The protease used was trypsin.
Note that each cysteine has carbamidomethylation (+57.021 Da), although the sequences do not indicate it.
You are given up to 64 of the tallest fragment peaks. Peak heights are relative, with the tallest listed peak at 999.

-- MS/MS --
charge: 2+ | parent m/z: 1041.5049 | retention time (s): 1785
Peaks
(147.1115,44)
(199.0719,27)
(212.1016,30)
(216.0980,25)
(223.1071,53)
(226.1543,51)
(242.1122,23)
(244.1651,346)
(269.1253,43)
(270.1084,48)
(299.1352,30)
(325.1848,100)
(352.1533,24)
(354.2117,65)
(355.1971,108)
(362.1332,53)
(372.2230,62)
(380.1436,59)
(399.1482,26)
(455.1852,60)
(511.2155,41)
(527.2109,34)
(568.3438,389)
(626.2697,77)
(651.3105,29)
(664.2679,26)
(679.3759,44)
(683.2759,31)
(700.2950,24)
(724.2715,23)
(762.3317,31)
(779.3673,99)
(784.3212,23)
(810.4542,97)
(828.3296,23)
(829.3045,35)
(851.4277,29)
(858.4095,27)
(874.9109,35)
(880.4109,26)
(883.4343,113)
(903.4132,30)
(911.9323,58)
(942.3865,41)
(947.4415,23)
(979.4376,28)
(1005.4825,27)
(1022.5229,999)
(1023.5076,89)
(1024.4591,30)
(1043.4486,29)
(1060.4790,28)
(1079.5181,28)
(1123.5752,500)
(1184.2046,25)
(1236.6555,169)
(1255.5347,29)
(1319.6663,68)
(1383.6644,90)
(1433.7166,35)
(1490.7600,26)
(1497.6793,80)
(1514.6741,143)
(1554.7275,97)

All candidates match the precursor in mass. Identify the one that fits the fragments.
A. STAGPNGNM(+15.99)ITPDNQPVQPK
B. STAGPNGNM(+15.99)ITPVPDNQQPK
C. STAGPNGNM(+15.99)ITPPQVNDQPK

Answer: A

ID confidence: near certain
Annotation: 147.1115: y1, 212.1016: int. PN, 226.1543: y2-H2O, 242.1122: b3-H2O, 244.1651: y2, 269.1253: int. GPN, 299.1352: b4-H2O, 325.1848: int. QPV, 354.2117: y3-H2O, 355.1971: y3-NH3, 372.2230: y3, 455.1852: int. PDNQ, 511.2155: b6-NH3, 568.3438: y5, 651.3105: int. PDNQPV, 679.3759: y6-NH3, 810.4542: y7, 828.3296: b9-H2O, 829.3045: b9-NH3, 851.4277: y16-CH4SO^2, 874.9109: y16-NH3^2, 883.4343: y16^2, 903.4132: y17-NH3^2, 911.9323: y17^2, 942.3865: b10-NH3, 947.4415: y18^2, 1005.4825: y9-NH3, 1022.5229: y9, 1043.4486: b11-NH3, 1060.4790: b11, 1123.5752: y10, 1236.6555: y11, 1255.5347: b13-NH3, 1490.7600: y14-CH4SO, 1514.6741: b15, 1554.7275: y14